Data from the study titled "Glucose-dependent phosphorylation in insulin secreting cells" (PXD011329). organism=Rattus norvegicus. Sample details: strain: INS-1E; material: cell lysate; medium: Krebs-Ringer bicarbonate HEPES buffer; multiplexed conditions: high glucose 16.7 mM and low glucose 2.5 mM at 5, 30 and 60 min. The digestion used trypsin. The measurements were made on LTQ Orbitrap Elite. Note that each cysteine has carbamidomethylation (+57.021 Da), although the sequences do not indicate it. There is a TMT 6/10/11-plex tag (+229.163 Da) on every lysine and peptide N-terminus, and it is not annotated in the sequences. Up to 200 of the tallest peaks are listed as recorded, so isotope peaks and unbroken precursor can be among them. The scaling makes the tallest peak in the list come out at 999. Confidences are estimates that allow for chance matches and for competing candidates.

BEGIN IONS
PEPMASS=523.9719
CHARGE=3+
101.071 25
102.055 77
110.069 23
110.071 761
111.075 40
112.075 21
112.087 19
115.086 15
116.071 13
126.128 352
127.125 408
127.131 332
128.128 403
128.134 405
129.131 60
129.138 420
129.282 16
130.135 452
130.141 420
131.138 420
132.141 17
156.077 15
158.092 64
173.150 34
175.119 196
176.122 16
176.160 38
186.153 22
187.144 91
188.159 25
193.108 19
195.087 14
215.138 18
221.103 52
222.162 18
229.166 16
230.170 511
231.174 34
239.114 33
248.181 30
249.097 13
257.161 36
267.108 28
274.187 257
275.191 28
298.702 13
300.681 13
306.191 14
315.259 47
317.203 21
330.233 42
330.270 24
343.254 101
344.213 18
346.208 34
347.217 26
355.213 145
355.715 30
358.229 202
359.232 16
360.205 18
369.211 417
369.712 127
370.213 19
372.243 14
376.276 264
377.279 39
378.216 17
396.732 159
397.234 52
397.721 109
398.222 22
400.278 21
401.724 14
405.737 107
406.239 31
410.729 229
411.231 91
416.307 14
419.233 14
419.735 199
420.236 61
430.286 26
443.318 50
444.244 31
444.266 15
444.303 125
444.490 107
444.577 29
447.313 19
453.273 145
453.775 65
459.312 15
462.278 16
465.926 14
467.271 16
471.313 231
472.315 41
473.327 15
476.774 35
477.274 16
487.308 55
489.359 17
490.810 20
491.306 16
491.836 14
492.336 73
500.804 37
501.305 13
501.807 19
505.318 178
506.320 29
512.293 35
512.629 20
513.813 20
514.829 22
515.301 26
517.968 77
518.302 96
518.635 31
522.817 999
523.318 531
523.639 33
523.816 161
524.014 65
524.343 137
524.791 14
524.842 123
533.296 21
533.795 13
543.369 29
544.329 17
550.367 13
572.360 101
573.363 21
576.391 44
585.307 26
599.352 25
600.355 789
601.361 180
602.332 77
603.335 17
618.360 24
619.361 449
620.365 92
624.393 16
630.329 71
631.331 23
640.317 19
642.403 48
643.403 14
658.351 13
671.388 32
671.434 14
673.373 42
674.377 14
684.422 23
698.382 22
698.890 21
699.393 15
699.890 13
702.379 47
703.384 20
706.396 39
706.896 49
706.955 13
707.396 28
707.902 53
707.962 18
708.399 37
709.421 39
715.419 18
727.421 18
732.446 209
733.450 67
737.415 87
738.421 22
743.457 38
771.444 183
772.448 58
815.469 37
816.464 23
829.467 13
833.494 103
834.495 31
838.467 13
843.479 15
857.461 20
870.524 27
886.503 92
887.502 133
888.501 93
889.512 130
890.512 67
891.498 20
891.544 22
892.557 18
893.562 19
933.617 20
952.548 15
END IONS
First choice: QIEHTLNEK
ID confidence: 99%
Other candidates: none found
Elemental formula: C63[13C]8H118N16[15N]2O21
Calculated monoisotopic mass: 1568.8928 Da
Explained intensity: 60%
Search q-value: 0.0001
Stretches of unproven order: none
Fragment annotation: [(600.355, "b3"), (110.071, "imm. H"), (230.170, "tag ion"), (130.135, "reporter ion"), (619.361, "y3"), (130.141, "reporter ion"), (131.138, "reporter ion"), (129.138, "reporter ion"), (369.211, "b4^2"), (127.125, "reporter ion"), (128.134, "reporter ion"), (128.128, "reporter ion"), (126.128, "reporter ion"), (127.131, "reporter ion"), (376.276, "y1"), (471.313, "b2"), (410.729, "b5-18^2"), (732.446, "y4"), (358.229, "b1"), (419.735, "b5^2"), (601.361, "b3 13C"), (505.318, "y2"), (369.712, "b4^2 13C"), (833.494, "y5"), (572.360, "a3"), (518.302, "prec-18^3 13C"), (620.365, "y3 13C"), (411.231, "b5-18^2 13C"), (187.144, "int TL-28"), (737.415, "b4"), (602.332, "y3-17"), (102.055, "imm. E"), (517.968, "prec-18^3"), (733.450, "y4 13C"), (420.236, "b5^2 13C"), (129.131, "reporter ion"), (487.308, "y2-18"), (221.103, "int HT-18"), (443.318, "a2"), (330.233, "a1"), (472.315, "b2 13C"), (111.075, "imm. H 13C"), (709.421, "a4"), (377.279, "y1 13C"), (476.774, "y6-18^2"), (231.174, "tag ion 13C"), (239.114, "int HT"), (518.635, "prec-18^3 13C2"), (834.495, "y5 13C"), (506.320, "y2 13C"), (267.108, "int EH"), (101.071, "imm. Q"), (738.421, "b4 13C"), (533.296, "b7^2"), (573.363, "a3 13C"), (370.213, "b4^2 13C2"), (715.419, "y4-17"), (215.138, "int TL"), (360.205, "b4-18^2"), (132.141, "reporter ion 13C"), (603.335, "y3-17 13C"), (477.274, "y6-18^2 13C"), (467.271, "b6-18^2"), (359.232, "b1 13C"), (952.548, "y6-18"), (249.097, "int EH-18"), (838.467, "b5"), (533.795, "b7^2 13C")]